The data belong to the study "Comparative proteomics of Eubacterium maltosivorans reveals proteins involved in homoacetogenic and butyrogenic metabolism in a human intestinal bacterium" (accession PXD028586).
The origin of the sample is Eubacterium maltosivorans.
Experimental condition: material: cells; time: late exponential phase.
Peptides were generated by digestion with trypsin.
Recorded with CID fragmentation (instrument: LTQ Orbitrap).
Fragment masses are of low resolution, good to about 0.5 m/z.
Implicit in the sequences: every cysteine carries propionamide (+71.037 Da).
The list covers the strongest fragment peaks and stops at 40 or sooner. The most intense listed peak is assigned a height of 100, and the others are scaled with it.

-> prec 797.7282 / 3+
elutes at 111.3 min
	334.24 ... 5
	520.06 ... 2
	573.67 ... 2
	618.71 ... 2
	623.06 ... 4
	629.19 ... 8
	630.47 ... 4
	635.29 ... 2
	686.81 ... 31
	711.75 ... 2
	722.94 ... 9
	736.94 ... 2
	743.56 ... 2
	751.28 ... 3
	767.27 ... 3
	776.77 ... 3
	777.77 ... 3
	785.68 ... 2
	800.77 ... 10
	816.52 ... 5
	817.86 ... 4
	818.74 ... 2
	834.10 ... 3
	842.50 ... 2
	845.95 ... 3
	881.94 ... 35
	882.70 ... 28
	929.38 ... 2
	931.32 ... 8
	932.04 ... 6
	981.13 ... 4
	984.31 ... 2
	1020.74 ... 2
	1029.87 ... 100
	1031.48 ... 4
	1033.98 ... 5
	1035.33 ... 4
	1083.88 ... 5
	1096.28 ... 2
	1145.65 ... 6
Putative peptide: FGEPVVPEYEVPYHIDIMEK - 90%
PTMs: none
Precursor error: +5.2 ppm
Share of listed intensity explained: 58%
Backbone bonds with an ion: 6 of 19
Protein: Serine--tRNA ligase (CPZ25_006540, A0A4P9C692)
Ions assigned: y5 635.29; y9 1145.65; y10^2 623.06; y14^2 881.94; y16^2 981.13; y17^2 1029.87; y17^3 686.81; b3 334.24; b6 629.19